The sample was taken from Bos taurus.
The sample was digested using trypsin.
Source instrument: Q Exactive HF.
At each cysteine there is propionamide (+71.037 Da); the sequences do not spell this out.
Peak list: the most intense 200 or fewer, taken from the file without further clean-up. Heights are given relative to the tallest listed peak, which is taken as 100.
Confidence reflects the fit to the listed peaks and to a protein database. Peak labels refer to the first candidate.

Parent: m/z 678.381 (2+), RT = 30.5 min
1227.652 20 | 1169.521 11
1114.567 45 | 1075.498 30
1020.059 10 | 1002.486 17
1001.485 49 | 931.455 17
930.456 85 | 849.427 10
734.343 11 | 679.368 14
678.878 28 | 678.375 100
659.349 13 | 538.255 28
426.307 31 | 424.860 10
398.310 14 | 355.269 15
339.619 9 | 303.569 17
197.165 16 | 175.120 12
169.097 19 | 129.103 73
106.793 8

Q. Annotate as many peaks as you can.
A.
- 169.097: internal-AP
- 175.120: y1
- 355.269: b3
- 398.310: a4
- 426.307: b4
- 678.375: prec^2+
- 678.878: prec^2+ iso1
- 734.343: y6
- 930.456: y8
- 931.455: y8 iso1
- 1001.485: y9
- 1002.486: y9 iso1
- 1114.567: y10
- 1227.652: y11

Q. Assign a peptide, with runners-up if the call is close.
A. KLIAPVAEEETR
Reliability: 99%